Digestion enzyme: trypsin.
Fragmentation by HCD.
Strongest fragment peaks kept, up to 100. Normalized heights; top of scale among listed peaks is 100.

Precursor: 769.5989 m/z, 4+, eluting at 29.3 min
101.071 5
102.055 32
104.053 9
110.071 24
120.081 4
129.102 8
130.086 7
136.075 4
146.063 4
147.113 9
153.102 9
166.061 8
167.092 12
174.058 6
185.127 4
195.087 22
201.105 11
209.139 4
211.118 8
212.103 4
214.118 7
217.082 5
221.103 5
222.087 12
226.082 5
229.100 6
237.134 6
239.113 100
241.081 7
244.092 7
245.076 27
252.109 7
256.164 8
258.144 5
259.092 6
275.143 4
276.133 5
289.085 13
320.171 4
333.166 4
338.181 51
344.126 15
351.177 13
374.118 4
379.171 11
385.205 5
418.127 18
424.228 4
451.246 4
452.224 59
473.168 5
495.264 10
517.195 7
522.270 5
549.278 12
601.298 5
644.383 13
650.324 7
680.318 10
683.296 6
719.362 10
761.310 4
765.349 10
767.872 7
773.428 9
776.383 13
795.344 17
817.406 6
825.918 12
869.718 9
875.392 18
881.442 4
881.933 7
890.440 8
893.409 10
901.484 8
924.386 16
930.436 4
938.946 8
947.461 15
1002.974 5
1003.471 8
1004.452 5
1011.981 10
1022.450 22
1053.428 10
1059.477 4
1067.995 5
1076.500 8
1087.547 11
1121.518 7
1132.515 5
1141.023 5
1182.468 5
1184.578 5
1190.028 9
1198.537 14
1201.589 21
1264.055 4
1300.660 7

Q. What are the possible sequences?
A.
1. THVNPMDEEENEVNHVNGEQENRVQK - 0.99

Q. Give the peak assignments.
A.
101.071,Imm-Q
102.055,Imm-E
104.053,Imm-M
110.071,Imm-H
129.102,y1-H2O
130.086,y1-NH3
147.113,y1
201.105,internal PM-CO
209.139,internal HV-CO
211.118,a2
212.103,internal NP
214.118,internal VN
217.082,internal DE-CO
221.103,b2-H2O
226.082,internal EN-H2O
229.100,internal PM
237.134,internal HV
239.113,b2
241.081,internal EE-H2O
244.092,internal EN
245.076,internal DE
252.109,internal NH
258.144,y2-NH3
259.092,internal EE
275.143,b5 2+
320.171,b3-H2O
338.181,b3
344.126,internal PMD
351.177,internal HVN
374.118,internal DEE
424.228,a4
451.246,y7 2+
452.224,b4
473.168,internal PMDE
549.278,b5
601.298,y10 2+
644.383,y5
680.318,b6
719.362,y12 2+
765.349,prec-NH3 4+
767.872,y13-NH3 2+
773.428,y6
776.383,y13 2+
795.344,b7
817.406,y14-NH3 2+
825.918,y14 2+
875.392,y22 3+
881.933,y15-NH3 2+
890.440,y15 2+
901.484,y7
924.386,b8
938.946,y16-NH3 2+
947.461,y16 2+
1002.974,y17-H2O 2+
1003.471,y17-NH3 2+
1011.981,y17 2+
1053.428,b9
1067.995,y18-NH3 2+
1076.500,y18 2+
1087.547,y9
1132.515,y19-NH3 2+
1141.023,y19 2+
1182.468,b10
1190.028,y20-NH3 2+
1198.537,y20 2+
1201.589,y10
1264.055,y21 2+
1300.660,y11

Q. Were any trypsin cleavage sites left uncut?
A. Missed sites: 1, after R23.

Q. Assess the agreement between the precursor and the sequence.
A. Calculation gives m/z 769.6010, hence an error of -2.7 ppm.

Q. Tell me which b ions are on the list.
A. b2, b3, b4, b5, b6, b7, b8, b9 and b10.